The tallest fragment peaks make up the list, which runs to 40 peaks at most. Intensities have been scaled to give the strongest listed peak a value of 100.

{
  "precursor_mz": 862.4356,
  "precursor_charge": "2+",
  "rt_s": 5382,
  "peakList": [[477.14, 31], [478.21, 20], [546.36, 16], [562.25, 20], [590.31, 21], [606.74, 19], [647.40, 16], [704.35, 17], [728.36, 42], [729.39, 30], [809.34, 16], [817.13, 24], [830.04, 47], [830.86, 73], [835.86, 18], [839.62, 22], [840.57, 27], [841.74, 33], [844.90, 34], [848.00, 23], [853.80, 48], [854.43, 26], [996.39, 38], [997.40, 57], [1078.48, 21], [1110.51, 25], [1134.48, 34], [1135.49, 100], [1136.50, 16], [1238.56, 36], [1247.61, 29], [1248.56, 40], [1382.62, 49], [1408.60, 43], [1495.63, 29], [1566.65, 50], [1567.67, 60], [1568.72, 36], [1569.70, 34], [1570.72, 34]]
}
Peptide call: [+229.1629]-SC[+57.0215]IGGYELQGSPAR, probability 70%
Measured neutral mass: 1722.857 Da
Annotation: b2 (477.14); a3 (562.25); b3 (590.31); b4 (647.40); b5 (704.35); y7 (728.36); precursor-H2O^2 (853.80); b7 (996.39); y11 (1134.48); y12 (1247.61)

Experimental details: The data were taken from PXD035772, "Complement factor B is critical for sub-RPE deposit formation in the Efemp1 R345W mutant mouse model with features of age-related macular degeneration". In terms of species, the sample is from Mus musculus. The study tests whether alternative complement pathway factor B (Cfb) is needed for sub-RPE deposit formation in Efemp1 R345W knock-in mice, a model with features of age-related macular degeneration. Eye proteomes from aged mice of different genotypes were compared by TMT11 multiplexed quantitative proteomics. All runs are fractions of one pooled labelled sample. enzyme=trypsin. Fragmentation: CID; instrument: Orbitrap Fusion Lumos. Fragment tolerance: 0.5 m/z.